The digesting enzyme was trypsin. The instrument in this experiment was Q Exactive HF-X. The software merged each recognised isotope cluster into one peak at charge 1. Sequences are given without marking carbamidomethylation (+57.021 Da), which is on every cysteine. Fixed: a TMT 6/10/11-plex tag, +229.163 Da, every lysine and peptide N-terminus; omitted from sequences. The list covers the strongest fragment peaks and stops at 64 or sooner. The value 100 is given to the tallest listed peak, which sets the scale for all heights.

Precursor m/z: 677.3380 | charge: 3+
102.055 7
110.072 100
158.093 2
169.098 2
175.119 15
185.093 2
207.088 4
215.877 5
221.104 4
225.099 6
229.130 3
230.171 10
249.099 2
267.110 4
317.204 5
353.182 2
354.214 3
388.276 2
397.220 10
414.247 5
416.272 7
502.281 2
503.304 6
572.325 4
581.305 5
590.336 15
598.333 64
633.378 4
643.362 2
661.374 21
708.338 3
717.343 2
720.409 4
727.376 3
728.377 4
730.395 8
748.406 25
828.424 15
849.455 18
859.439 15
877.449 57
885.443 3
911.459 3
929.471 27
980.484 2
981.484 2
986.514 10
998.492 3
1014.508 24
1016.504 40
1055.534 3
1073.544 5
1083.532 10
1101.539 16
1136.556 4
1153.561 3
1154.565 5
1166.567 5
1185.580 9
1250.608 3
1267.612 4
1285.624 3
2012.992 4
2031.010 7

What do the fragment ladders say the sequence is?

The 3+ precursor at m/z 677.3380 corresponds to a neutral mass of 2028.992 Da.

y ladder from the C-terminus, baseline water + proton = 19.018:
y1 175.119: +156.101 = R
y? 414.247: +239.128 = a gap (residues unknown)
y? 598.333: +184.086 = tentatively P + S, order unknown
y? 727.376: +129.043 = E
y? 828.424: +101.048 = T
y? 929.471: +101.047 = T
y? 1016.504: +87.033 = S
y? 1153.561: +137.057 = H
From the last y ion to the intact peptide (MH+): 876.44 = a gap (residues unknown)

With a proton (1.007) as the starting point, the b ladder from the N-terminus reads:
b1 317.204: +316.197 = S with the terminal +229.16
b2 416.272: +99.068 = V
b3 503.304: +87.032 = S
b4 590.336: +87.032 = S
b5 661.374: +71.038 = A
b6 748.406: +87.032 = S
b7 877.449: +129.043 = E
b8 1014.508: +137.059 = H
b9 1101.539: +87.031 = S

Sequence with mass gaps: SVSSASEHSTTE[gap 184.086][gap 239.128]R.

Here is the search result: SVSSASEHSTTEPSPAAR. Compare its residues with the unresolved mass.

184.086 = PS (calculated 184.085)
239.128 = PAA (calculated 239.127)
Its calculated mass is 2028.992 Da, and the precursor gives 2028.992.

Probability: 99%
Identified fragments: 102.055 (imm. E) | 110.072 (imm. H) | 158.093 (y(1)-NH3) | 169.098 (int(PA)) | 175.119 (y(1)) | 185.093 (int(PS)) | 207.088 (int(HS-H2O)) | 225.099 (int(HS)) | 229.130 (y(2)-NH3) | 230.171 (tag ion) | 249.099 (int(EH-H2O)) | 267.110 (int(EH)) | 317.204 (b(1)) | 353.182 (int(PSPA)) | 388.276 (a(2)) | 397.220 (y(4)-NH3) | 414.247 (y(4)) | 416.272 (b(2)) | 503.304 (b(3)) | 572.325 (b(4)-H2O) | 581.305 (y(6)-NH3) | 590.336 (b(4)) | 598.333 (y(6)) | 633.378 (a(5)) | 643.362 (b(5)-H2O) | 661.374 (b(5)) | 720.409 (a(6)) | 727.376 (y(7)) | 730.395 (b(6)-H2O) | 748.406 (b(6)) | 828.424 (y(8)) | 849.455 (a(7)) | 859.439 (b(7)-H2O) | 877.449 (b(7)) | 911.459 (y(9)-H2O) | 929.471 (y(9)) | 986.514 (a(8)) | 998.492 (y(10)-H2O) | 1014.508 (b(8)) | 1016.504 (y(10)) | 1073.544 (a(9)) | 1083.532 (b(9)-H2O) | 1101.539 (b(9)) | 1153.561 (y(11)) | 1285.624 (b(11)-H2O)